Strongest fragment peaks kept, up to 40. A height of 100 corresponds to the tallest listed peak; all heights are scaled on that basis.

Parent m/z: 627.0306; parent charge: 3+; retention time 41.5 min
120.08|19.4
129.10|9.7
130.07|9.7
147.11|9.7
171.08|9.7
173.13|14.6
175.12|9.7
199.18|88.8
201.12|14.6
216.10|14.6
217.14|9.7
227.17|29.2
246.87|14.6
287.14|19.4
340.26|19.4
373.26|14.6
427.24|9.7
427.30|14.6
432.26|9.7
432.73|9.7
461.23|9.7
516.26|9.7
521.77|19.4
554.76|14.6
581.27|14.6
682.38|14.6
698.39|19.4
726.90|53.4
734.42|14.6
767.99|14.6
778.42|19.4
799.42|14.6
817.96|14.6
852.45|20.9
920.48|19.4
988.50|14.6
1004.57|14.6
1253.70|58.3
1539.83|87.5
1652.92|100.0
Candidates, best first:
1. LILSGAAPLATHVEAFLR [highly likely]
Modified residues: none | Theoretical neutral mass: 1878.0727 Da | Error: -1.5 ppm | Intensity explained: 65% | Cleavages seen: 7 of 17 | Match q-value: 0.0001 | Neutral mass: 1878.070 Da
What each peak is: 120.08 [imm(F)] | 175.12 [y1+] | 199.18 [a2+] | 201.12 [LS internal] | 216.10 [SGA internal] | 227.17 [b2+] | 287.14 [SGAA internal] | 340.26 [b3+] | 427.24 [y7-H2O++] | 427.30 [b4+] | 698.39 [y13++] | 726.90 [y14++] | 734.42 [y6+] | 817.96 [y16-H2O++] | 1253.70 [y11+] | 1539.83 [y15+] | 1652.92 [y16+]

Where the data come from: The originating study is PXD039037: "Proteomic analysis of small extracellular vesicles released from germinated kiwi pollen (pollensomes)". The sample derives from Actinidia chinensis. Sample conditions: material: extracellular vesicles from pollen; treatment: germinated pollen; medium: germination medium (10% sucrose, boric acid, calcium nitrate). Digestion protease: trypsin. The experiment used TripleTOF 6600 as its mass spectrometer.